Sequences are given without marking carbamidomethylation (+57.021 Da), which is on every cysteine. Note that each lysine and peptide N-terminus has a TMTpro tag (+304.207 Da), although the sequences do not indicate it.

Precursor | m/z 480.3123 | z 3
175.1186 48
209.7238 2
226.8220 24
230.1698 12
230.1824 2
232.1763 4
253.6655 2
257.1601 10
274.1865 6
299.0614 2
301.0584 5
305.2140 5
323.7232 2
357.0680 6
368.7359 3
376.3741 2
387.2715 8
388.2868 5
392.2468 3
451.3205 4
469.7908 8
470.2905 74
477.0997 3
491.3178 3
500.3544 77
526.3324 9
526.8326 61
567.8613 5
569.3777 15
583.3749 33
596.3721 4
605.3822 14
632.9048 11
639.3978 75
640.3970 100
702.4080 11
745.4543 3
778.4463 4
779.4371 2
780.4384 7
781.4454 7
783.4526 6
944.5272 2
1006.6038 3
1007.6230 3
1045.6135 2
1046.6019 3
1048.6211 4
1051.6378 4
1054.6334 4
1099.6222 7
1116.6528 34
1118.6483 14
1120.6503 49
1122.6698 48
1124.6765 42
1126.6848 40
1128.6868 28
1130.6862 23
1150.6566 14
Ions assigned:
ion	m/z
y1	175.1186
y2-NH3	257.1601
y2	274.1865
whole tag	305.2140
y3	387.2715
b3(2+)	470.2905
y4	500.3544
b4(2+)	526.8326
b5(2+)	583.3749
b6(2+)	632.9048
y6	702.4080
Shortlist:
* KSDLIVR (0.45)
* KSDLLVR (0.25)
* KSDILVR (0.25)

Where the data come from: Taxon: Bdellovibrio bacteriovorus HD100. Sample conditions: strain: HD100 and K-12 MG1655; material: cell pellet; genotype: wild type; medium: Ca/HEPES buffer. Digestion: trypsin. The mass spectrometer was Orbitrap Fusion Lumos.